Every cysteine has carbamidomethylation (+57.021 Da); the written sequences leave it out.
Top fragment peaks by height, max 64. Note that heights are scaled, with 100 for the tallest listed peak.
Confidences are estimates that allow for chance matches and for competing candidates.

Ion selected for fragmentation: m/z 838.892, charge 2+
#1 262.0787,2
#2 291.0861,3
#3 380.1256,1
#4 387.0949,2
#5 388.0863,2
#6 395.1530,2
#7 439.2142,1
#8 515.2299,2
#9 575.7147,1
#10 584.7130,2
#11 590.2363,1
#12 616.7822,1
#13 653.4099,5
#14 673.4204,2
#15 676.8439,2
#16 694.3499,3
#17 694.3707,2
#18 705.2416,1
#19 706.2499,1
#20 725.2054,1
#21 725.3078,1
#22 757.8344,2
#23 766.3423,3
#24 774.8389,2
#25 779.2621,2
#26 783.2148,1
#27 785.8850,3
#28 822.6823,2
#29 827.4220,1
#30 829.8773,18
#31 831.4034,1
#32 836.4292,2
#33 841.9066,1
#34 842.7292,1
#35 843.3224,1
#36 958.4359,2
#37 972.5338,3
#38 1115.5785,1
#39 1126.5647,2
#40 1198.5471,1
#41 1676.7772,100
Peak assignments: 387.09 is b3-H2O, 694.35 is y12^2+, 705.24 is b6, 829.88 is parent-H2O^2+, 972.53 is y8, 1126.56 is y10-H2O, 1676.78 is parent
Suggested sequence: CEDKGDHYLINGQK
Conf.: uncertain
Alternatives: -
Observed mass: 1675.769 Da

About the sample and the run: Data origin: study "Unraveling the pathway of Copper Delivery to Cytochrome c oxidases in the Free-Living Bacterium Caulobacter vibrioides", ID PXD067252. The sample originates from Caulobacter vibrioides NA1000. Sample details: strain: NA1000; material: whole cells. Enzyme: trypsin. Spectra were acquired on timsTOF Pro.